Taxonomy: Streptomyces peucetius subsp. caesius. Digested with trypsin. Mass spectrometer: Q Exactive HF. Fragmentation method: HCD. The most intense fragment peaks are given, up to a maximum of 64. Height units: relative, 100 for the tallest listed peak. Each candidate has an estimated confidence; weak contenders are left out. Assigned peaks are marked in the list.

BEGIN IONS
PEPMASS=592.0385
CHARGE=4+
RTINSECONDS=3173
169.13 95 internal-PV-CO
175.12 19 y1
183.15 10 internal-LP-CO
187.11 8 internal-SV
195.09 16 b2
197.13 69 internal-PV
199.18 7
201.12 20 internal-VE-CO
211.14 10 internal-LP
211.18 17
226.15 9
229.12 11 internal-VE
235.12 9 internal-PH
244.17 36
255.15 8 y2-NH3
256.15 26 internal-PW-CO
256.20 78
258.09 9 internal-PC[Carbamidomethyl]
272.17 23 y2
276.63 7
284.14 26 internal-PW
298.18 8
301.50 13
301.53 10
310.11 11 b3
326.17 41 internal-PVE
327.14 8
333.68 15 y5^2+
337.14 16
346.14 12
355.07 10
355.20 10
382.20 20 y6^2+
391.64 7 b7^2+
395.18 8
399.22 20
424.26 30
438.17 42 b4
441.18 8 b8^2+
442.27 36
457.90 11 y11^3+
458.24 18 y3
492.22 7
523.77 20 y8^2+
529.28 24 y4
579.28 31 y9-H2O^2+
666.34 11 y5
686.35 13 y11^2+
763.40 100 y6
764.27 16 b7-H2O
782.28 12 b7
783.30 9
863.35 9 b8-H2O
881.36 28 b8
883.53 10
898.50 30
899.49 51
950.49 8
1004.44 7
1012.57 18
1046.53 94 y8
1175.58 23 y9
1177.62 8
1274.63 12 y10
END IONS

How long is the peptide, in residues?
20 residues.

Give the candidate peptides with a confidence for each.
  GHDQPC[Carbamidomethyl]SVLPVEPWPHAWPR, probability 99%

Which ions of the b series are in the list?
b2, b3, b4, b7 and b8.